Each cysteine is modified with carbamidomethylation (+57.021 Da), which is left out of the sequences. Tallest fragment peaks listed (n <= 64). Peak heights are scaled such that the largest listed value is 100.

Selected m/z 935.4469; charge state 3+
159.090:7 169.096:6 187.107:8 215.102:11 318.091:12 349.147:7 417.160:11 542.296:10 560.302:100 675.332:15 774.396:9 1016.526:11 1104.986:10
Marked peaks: 560.302 y5, 675.332 y6 +D, 774.396 y7 +V, 1016.526 y9 +EI, 215.102 b2 +VD, 417.160 b4 +SD, 542.296 y5-H2O, 187.107 a2, 318.091 internal-DSD
Interpretation: VDSDLDDTLIDKENQSEIVDPTTNK, highly likely, 90%
Modified residues: none
Molecular formula: C116H190N30O50
Precursor error: -2.1 ppm
Share of listed intensity explained: 86%
Bond coverage: 6 of 24
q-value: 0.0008
Residues whose order the peaks leave open: V1-D2, S3-D4, L5-S16, E17-I18, P21-K25

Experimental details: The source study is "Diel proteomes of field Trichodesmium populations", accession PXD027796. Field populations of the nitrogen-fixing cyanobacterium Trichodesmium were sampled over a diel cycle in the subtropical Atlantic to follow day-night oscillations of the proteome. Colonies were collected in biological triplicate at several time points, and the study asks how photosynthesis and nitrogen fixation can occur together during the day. Sample conditions: organism: Trichodesmium; material: colonies of mixed morphology; setting: open ocean surface, subtropical Atlantic; extract: SDS protein extract, tryptic digest. Proteins were subjected to digestion with trypsin. The experiment used Q Exactive HF as its mass spectrometer.